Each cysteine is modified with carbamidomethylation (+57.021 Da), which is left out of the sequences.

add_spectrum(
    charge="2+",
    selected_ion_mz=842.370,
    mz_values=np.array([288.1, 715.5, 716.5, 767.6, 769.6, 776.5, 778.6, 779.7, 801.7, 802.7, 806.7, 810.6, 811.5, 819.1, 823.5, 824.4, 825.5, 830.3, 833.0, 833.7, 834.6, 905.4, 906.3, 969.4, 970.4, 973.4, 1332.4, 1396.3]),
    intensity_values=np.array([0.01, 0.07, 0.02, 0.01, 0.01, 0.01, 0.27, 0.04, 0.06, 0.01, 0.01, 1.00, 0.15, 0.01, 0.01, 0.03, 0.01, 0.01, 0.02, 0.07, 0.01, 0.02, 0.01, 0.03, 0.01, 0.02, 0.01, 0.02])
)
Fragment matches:
* 288.1 = y2 +LR
* 969.4 = y7
* 715.5 = b7
* 973.4 = b9 +EE
* 716.5 = b7 M+1
* 970.4 = y7 M+1
Shortlist:
1. (ac)-ARGSVSDEEM(ox)M(ox)ELR, 0.60
2. something unlisted, 0.40
Precursor neutral mass: 1682.725 Da

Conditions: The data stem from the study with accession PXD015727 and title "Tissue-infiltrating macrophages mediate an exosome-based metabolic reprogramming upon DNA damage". Source species: Mus musculus. Sample details: run type: fraction series; material: bone marrow-derived macrophage conditioned medium; medium: serum-free medium; time: 24 hours culture; extract: SDS-PAGE gel slices, in-gel trypsin digest. Proteins were proteolysed with trypsin. The mass spectrometer was LTQ Orbitrap. Fragment m/z values are accurate only to about 0.5.